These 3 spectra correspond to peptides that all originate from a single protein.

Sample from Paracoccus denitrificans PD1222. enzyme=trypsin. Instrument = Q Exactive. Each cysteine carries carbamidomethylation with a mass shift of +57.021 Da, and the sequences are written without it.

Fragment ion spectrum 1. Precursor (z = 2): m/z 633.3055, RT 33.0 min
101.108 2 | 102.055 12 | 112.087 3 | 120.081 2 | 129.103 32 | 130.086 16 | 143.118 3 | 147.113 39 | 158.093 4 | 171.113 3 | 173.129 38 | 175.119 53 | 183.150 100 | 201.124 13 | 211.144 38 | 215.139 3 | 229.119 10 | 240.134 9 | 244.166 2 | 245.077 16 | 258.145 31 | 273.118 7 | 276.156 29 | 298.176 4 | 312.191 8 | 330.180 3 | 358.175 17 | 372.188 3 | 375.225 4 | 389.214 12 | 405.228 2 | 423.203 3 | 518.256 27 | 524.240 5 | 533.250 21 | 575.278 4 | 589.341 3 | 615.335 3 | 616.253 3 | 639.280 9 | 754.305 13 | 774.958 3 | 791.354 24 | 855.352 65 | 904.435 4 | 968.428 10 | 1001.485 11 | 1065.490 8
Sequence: SLPITDTDM(+15.99)TR (confident)
Assignments:
ion	m/z
imm(R-NH3)	112.087
y1-NH3+	158.093
a2+	173.129
y1+	175.119
b2+	201.124
b3+	298.176
internal-PIT	312.191
y3+	423.203
y9-H2O++	524.240
y9++	533.250
y5-CH4SO+	575.278
y5+	639.280
y6+	754.305
y7-CH4SO+	791.354
y7+	855.352
y8-CH4SO+	904.435
y9-CH4SO+	1001.485
y9+	1065.490

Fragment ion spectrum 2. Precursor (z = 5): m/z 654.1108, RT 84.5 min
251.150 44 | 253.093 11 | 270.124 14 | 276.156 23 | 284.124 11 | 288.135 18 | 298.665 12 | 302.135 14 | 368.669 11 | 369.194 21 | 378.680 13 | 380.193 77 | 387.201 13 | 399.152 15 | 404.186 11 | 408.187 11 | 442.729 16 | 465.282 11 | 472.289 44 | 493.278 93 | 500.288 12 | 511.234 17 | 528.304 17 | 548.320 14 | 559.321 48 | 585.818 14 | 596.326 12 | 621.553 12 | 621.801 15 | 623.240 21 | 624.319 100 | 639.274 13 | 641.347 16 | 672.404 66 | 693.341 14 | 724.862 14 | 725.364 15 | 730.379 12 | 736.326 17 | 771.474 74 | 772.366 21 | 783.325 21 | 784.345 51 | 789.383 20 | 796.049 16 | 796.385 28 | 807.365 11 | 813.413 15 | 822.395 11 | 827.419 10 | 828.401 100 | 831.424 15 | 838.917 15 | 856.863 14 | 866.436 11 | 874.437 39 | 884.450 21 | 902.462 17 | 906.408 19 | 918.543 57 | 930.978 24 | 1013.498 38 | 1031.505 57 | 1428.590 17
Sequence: LHEIMCPADDSHLAVEYDDHFVLSPSIR (confident)
Assignments:
ion	m/z
b2+	251.150
internal-DH	253.093
internal-PAD	284.124
b3+	380.193
internal-PADD	399.152
a4+	465.282
y4+	472.289
b4+	493.278
internal-HEIM	511.234
y9++	528.304
y5+	559.321
y10++	585.818
a5+	596.326
internal-PADDSH	623.240
b5+	624.319
y6+	672.404
y12++	724.862
y12++ 13C	725.364
y7+	771.474
y20+++	772.366
b6+	784.345
y13++	789.383
y21+++	796.049
y21+++ 13C	796.385
y22+++	828.401
y14++	838.917
y15++	874.437
y8+	918.543
y16++	930.978
Probably co-isolated: WTVLTETAEVSA, charge 2, m/z 653.83; its peaks: y3+ 276.156, b2+ 288.135, b3+ 387.201, b4+ 500.288, b6+ 730.379, b7+ 831.424, b8+ 902.462, b9+ 1031.505

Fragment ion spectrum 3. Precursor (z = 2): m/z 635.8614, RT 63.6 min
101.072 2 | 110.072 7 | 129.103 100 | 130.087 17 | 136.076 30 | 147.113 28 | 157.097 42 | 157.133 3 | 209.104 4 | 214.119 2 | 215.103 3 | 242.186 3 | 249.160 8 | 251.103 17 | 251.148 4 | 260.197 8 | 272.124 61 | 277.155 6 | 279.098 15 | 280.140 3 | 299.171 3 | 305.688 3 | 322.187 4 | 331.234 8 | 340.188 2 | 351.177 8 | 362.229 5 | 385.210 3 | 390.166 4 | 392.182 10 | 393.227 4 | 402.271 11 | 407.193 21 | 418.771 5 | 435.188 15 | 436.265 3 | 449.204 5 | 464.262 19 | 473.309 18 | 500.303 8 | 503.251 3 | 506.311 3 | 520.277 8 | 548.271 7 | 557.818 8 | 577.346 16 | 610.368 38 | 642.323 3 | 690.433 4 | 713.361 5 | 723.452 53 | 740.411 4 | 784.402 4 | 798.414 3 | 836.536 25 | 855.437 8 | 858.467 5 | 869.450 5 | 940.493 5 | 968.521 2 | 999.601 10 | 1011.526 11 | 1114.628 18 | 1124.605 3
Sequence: GVDYIIHAAALK (confident)
Assignments:
ion	m/z
imm(H)	110.072
a2+	129.103
y1-NH3+	130.087
imm(Y)	136.076
y1+	147.113
b2+	157.097
internal-HA	209.104
internal-AAA	214.119
internal-VD	215.103
y2-H2O+	242.186
internal-YI-CO	249.160
internal-DY-CO	251.103
internal-IH	251.148
y2+	260.197
b3+	272.124
internal-YI	277.155
internal-DY	279.098
internal-HAA	280.140
y6++	305.688
internal-IHA	322.187
y3+	331.234
internal-HAAA	351.177
y7++	362.229
internal-DYI	392.182
internal-IHAA	393.227
y4+	402.271
a4+	407.193
y8++	418.771
b4+	435.188
y5+	473.309
y9++	500.303
a5+	520.277
b5+	548.271
y10++	557.818
y6+	610.368
y7+	723.452
b7+	798.414
y8+	836.536
b8+	869.450
b9+	940.493
y9+	999.601
b10+	1011.526
y10+	1114.628
b11+	1124.605

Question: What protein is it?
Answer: Polysaccharide biosynthesis protein CapD (Pden_0093, A1AY66).

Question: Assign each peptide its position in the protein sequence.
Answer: GVDYIIHAAALK (74-85), SLPITDTDMTR (189-199), LHEIMCPADDSHLAVEYDDHFVLSPSIR (257-284).

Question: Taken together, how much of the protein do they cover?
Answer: 51 of 333 residues (15%).